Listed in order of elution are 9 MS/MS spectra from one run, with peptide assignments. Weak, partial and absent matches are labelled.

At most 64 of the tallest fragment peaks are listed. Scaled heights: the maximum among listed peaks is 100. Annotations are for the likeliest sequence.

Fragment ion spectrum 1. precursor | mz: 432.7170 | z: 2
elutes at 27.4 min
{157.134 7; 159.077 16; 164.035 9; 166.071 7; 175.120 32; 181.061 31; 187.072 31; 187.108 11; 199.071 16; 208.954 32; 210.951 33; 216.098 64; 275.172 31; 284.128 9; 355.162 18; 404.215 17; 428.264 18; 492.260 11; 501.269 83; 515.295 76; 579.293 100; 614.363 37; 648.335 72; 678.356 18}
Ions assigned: 275.172: y3 +GAK; 404.215: y4 +E; 501.269: y5 +P; 648.335: y6 +F; 216.098: b2 +SQ; 199.071: b2-NH3; 355.162: internal-PEGA
Putative peptide: SQFPEGAK picked at isotope +1
Confidence: confident, 99%
Modified residues: none
Explained intensity: 39%
Protein: Synthase of ATP synthase (THAPSDRAFT_29359, B8C8L2)
Protein positions: 162-169

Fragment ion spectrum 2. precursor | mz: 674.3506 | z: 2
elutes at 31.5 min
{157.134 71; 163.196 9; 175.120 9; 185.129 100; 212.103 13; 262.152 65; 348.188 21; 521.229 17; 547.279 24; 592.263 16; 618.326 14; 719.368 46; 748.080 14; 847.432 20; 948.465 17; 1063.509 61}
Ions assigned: 348.188: y3 +SNK; 547.279: y5 +AQ; 618.326: y6 +A; 719.368: y7 +T; 847.432: y8 +Q; 948.465: y9 +T; 1063.509: y10 +D; 185.129: b2 +AL; 157.134: a2
Putative peptide: ALVDTQTAAQSNK picked at isotope +1
Confidence: confident, 99%
Modified residues: none
Explained intensity: 72%
Protein: TNase-like domain-containing protein (THAPSDRAFT_20637, B8BT62)
Protein positions: 663-675

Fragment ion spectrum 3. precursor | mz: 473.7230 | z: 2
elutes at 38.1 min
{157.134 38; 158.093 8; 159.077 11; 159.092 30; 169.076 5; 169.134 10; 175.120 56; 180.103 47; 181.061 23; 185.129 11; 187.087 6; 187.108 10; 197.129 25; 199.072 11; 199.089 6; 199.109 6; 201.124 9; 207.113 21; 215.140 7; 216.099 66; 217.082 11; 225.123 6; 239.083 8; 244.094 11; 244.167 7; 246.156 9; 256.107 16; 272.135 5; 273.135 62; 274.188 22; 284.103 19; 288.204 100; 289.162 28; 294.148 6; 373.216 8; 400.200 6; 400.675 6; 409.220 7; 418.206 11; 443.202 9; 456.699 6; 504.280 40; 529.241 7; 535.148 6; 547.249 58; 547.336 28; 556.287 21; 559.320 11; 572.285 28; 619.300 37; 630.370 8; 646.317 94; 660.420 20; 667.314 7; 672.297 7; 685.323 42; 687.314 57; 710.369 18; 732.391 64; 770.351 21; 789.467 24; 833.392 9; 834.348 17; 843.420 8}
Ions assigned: 175.120: y1 +R; 289.162: y2 +N; 418.206: y3 +E; 547.249: y4 +E; 646.317: y5 +V; 400.200: b3 +NWV; 529.241: b4 +E; 158.093: y1-NH3; 272.135: y2-NH3; 284.103: b2-NH3; 273.135: a2; 159.092: Imm-W
Putative peptide: NWVEENR
Confidence: confident, 98%
Modified residues: none
Precursor error: +1.1 ppm
Explained intensity: 27%
Protein: dolichyl-diphosphooligosaccharide--protein glycotransferase (THAPSDRAFT_4160, B8C135)
Protein positions: 773-779

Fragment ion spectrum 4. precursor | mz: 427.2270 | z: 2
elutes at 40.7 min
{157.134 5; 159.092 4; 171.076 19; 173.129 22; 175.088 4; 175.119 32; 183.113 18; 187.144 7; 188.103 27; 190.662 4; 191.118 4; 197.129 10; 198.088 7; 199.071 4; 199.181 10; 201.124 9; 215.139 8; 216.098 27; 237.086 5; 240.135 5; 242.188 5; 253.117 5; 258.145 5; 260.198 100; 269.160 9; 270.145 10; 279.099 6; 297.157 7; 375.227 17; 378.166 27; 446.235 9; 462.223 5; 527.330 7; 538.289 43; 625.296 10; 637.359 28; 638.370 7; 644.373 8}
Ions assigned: 260.198: y2 +IK; 375.227: y3 +D; 538.289: y4 +Y; 637.359: y5 +V; 216.098: b2 +NT; 242.188: y2-H2O; 198.088: b2-H2O; 199.071: b2-NH3; 297.157: b3-H2O; 188.103: a2; 173.129: internal-TV-CO; 183.113: internal-TV-H2O; 201.124: internal-TV; 279.099: internal-YD; 378.166: internal-VYD
Putative peptide: NTVYDIK picked at isotope +1
Confidence: confident, 98%
Modified residues: none
Explained intensity: 65%
Protein: Heat shock protein, HSP70, hsc70 (HSP70_3, B8C1V0)
Protein positions: 66-72

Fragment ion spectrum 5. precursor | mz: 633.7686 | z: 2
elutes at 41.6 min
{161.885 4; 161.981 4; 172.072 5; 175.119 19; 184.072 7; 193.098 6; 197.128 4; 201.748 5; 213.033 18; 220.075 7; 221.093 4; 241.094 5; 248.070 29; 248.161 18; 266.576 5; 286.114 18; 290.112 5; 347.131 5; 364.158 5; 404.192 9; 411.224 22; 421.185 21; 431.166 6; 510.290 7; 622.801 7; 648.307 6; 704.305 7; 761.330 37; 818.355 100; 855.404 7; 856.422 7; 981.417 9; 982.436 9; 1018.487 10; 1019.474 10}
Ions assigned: 248.161: y2 +TK; 411.224: y3 +Y; 510.290: y4 +V; 855.404: y7 +DTE; 1018.487: y8 +Y; 248.070: b2 +SC(+57.02); 220.075: a2
Putative peptide: SC(+57.02)YDTEVYTK picked at isotope +1
Confidence: confident, 99%
Modified residues: carbamidomethylation on C2
Explained intensity: 22%
Protein: SCP domain-containing protein (THAPS_23416, B5YMN6)
Protein positions: 356-365

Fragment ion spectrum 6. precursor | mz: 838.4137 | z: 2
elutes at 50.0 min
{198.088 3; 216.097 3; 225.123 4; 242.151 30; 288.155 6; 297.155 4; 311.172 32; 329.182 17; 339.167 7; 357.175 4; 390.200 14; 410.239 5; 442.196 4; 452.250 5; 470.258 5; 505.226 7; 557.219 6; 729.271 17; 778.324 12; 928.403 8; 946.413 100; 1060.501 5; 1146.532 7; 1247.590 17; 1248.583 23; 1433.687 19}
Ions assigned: 390.200: y4; 505.226: y5 +D; 778.324: y8 +SGE; 946.413: y10 +PA; 1146.532: y12 +SI; 1247.590: y13 +T; 1433.687: y15 +SV; 242.151: b2 +LQ; 329.182: b3 +S; 928.403: y10-H2O; 225.123: b2-NH3; 311.172: b3-H2O; 410.239: b4-H2O; 198.088: internal-QS-H2O; 216.097: internal-QS; 288.155: internal-SVT; 442.196: internal-PASGE; 557.219: internal-PASGED; 1248.583: y13 13C
Putative peptide: LQSVTSIPASGEDGDAK picked at isotope +1
Confidence: confident, 99%
Modified residues: none
Explained intensity: 87%
Protein: FAD-binding domain-containing protein (THAPSDRAFT_22671, B8C2G9)
Protein positions: 302-318

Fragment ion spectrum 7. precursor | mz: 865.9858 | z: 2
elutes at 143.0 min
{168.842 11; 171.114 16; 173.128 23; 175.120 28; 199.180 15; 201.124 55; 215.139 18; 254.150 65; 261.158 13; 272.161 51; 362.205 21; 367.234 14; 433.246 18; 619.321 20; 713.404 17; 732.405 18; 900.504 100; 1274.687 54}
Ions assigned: 261.158: y3 +GGK; 362.205: y4 +T; 433.246: y5 +A; 619.321: y6 +W; 732.405: y7 +L; 900.504: y9 +PA; 1274.687: y13; 171.114: b2 +AV; 272.161: b3 +T; 254.150: b3-H2O; 367.234: b4-H2O; 713.404: b8-H2O; 173.128: internal-VT-CO; 201.124: internal-VT; 215.139: internal-TL
Putative peptide: AVTLAGAFVPALWATGGK picked at isotope +1
Confidence: confident, 99%
Modified residues: none
Explained intensity: 90%
Protein: Glycoside hydrolase family 5 domain-containing protein (THAPSDRAFT_25507, B8LDK2)
Protein positions: 149-166

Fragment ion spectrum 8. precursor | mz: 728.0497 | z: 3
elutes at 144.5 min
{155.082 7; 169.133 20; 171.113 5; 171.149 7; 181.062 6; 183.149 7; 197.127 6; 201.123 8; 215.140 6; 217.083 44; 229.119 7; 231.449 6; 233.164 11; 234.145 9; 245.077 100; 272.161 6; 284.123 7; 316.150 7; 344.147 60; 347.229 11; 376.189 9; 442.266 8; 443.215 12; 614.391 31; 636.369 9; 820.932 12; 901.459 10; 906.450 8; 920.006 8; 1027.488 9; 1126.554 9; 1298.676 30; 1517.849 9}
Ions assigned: 234.145: y2 +SK; 347.229: y3 +L; 614.391: y6 +PLG; 1298.676: y12; 820.932: y16(2+); 920.006: y18(2+) +VV; 245.077: b2 +DE; 344.147: b3 +V; 443.215: b4 +V; 217.083: a2; 316.150: a3; 169.133: internal-PV-CO; 171.113: internal-GI; 197.127: internal-PV; 201.123: internal-LS; 215.140: internal-IT; 229.119: internal-EV; 272.161: internal-GIT
Putative peptide: DEVVVGITAPVGFFDPLGLSK + a sodium ion in place of a proton (+21.982 Da) (site open)
Confidence: possible, 40%
Other possibilities: anything else - possible, 60%

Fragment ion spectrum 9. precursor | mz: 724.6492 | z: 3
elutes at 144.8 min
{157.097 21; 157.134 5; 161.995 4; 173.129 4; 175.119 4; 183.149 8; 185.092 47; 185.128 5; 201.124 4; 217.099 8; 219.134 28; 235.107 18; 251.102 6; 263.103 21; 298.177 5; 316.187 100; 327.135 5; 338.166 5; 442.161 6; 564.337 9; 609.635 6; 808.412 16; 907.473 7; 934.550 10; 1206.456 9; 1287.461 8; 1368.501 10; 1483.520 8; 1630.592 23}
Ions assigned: 219.134: y2 +SL; 316.187: y3 +P; 808.412: y7; 907.473: y8 +V; 263.103: b2 +FD; 1630.592: b13; 201.124: y2-H2O; 298.177: y3-H2O; 235.107: a2; 157.097: internal-PS-CO; 185.092: internal-PS; 251.102: internal-VE(+21.98); 327.135: internal-YY; 442.161: internal-DYY
Putative peptide: FDYYDENGNFVEDLLPSL with a sodium ion in place of a proton (+21.982 Da); the site is not settled
Confidence: possible, 40%
Other possibilities: anything else - possible, 60%

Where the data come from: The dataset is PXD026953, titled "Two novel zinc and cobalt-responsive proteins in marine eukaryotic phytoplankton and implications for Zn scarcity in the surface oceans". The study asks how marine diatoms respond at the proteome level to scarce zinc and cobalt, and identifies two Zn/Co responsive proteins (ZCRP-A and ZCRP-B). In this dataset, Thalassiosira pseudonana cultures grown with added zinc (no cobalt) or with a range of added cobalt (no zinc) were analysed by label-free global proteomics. Log-phase biomass pooled from duplicate cultures; SDS/HEPES lysis, DTT/iodoacetamide, magnetic bead (SP3-like) cleanup, overnight trypsin digestion; reverse-phase LC-MS/MS on a Q Exactive, technical triplicate injections, spectral counting. Recorded for this sample: organism: Thalassiosira pseudonana; strain: CCMP1335; material: whole cells; treatment: cobalt added (no zinc); time: log phase; medium: EDTA-buffered trace metal seawater medium. Protease used: trypsin. Instrument for these spectra: Q Exactive.